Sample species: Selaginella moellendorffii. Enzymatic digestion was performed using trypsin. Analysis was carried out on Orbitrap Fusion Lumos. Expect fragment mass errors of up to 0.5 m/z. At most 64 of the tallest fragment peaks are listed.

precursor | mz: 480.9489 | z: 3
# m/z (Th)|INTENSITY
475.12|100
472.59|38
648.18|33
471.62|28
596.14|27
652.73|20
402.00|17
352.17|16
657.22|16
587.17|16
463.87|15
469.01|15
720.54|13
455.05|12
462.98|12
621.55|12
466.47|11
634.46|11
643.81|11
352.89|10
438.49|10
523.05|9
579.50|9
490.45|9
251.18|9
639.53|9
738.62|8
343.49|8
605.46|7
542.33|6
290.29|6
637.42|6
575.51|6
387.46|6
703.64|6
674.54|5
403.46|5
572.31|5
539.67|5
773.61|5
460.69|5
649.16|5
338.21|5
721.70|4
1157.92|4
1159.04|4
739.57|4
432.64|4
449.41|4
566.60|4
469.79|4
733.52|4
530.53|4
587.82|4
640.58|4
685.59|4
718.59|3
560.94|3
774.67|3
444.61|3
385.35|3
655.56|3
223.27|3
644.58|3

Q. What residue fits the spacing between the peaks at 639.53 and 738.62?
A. The peaks are 99.09 apart, matching valine (V) with residue mass 99.07.

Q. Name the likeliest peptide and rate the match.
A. HLITTHVEILHK
Confidence in the match: firm

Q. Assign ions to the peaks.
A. a2 = 223.27; b2 = 251.18; b6^2+ = 352.17; b7^2+ = 402.00; y7^2+ = 438.49; b8^2+ = 466.47; p-H2O^3+ = 475.12; b9^2+ = 523.05; b10^2+ = 579.50; y10^2+ = 596.14; y5 = 639.53; y5 isotope = 640.58; b11^2+ = 648.18; y11^2+ = 652.73; y6 = 738.62; y6 isotope = 739.57